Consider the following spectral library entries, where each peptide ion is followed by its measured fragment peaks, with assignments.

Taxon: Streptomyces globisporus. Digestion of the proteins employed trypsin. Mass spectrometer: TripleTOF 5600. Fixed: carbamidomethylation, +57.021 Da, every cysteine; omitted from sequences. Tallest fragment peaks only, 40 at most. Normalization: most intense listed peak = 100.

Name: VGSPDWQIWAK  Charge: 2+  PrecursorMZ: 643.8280
    72.083 (rel. 35.4) "imm V"
    84.083 (rel. 14.8)
    86.099 (rel. 28.4) "imm L/I"
    130.087 (rel. 13.2) "y1-NH3"
    139.086 (rel. 21.2) "b2-H2O"
    147.113 (rel. 24.3) "y1"
    157.098 (rel. 61.5) "b2"
    159.093 (rel. 27.1) "imm W"
    185.095 (rel. 20.6)
    213.087 (rel. 34.2) "internal PD"
    218.152 (rel. 26.9) "y2"
    244.132 (rel. 33.8) "b3"
    257.200 (rel. 33.0)
    282.112 (rel. 25.3)
    315.155 (rel. 11.0)
    404.222 (rel. 27.6)
    404.236 (rel. 27.2) "y3"
    517.312 (rel. 17.4) "y4"
    522.267 (rel. 100.0) "y8²⁺"
    527.220 (rel. 21.9)
    527.242 (rel. 12.1)
    556.769 (rel. 22.3)
    556.787 (rel. 23.4) "y9-H2O²⁺"
    565.773 (rel. 15.1)
    565.787 (rel. 25.9) "y9²⁺"
    634.827 (rel. 13.0) "precursor-H2O²⁺"
    640.292 (rel. 12.5)
    831.442 (rel. 44.8) "y6"
    831.466 (rel. 37.0)
    933.469 (rel. 14.1)
    946.451 (rel. 25.1)
    946.479 (rel. 39.7) "y7"
    946.507 (rel. 11.4)
    1043.492 (rel. 18.4)
    1043.519 (rel. 47.6) "y8"
    1043.554 (rel. 21.9)
    1043.571 (rel. 16.1)
    1187.565 (rel. 13.7)
    1187.579 (rel. 12.7) "y10"
    1187.598 (rel. 17.1)
Match probability: 0.99

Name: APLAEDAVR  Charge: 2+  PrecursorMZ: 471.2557
    70.065 (rel. 9.6) "imm P"
    86.101 (rel. 9.6)
    110.071 (rel. 6.9)
    141.103 (rel. 22.5) "a2"
    169.095 (rel. 19.6) "b2"
    169.103 (rel. 20.1)
    175.115 (rel. 6.7)
    175.122 (rel. 5.3) "y1"
    183.146 (rel. 10.0)
    183.153 (rel. 6.9)
    210.033 (rel. 6.9)
    211.148 (rel. 9.3)
    242.986 (rel. 9.3)
    257.165 (rel. 6.3) "y2-NH3"
    282.181 (rel. 11.0) "b3"
    282.196 (rel. 5.1)
    317.141 (rel. 4.4)
    345.216 (rel. 6.5)
    345.228 (rel. 5.9) "y3"
    345.238 (rel. 9.1)
    353.217 (rel. 8.9) "b4"
    353.233 (rel. 4.5)
    435.744 (rel. 53.3) "y8²⁺"
    435.763 (rel. 11.6)
    460.243 (rel. 4.4)
    460.259 (rel. 8.0) "y4"
    482.984 (rel. 7.8)
    484.942 (rel. 6.9)
    589.298 (rel. 22.5) "y5"
    589.317 (rel. 10.0)
    660.330 (rel. 100.0) "y6"
    773.411 (rel. 79.2) "y7"
    870.451 (rel. 9.5) "y8"
    870.984 (rel. 5.4)
    940.799 (rel. 12.6)
    989.315 (rel. 6.0)
    1109.586 (rel. 5.0)
    1109.617 (rel. 9.9)
    1177.508 (rel. 4.5)
    1224.638 (rel. 8.3)
Match probability: 0.99